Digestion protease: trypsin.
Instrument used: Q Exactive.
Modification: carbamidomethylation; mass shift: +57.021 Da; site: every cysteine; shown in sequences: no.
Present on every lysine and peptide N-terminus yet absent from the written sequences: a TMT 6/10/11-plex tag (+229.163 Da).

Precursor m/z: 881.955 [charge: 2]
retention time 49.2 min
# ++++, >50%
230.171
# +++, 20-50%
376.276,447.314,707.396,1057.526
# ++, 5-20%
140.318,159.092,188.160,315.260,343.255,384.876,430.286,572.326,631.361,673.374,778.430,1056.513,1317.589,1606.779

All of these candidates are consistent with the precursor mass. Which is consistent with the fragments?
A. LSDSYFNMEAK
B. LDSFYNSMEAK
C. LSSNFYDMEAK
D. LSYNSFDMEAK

(C)

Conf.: 99%
Annotation:
intact tag	230.171
a1	315.260
b1	343.255
y1	376.276
b2	430.286
y2	447.314
b4	631.361
y4	707.396
b5	778.430
b7	1056.513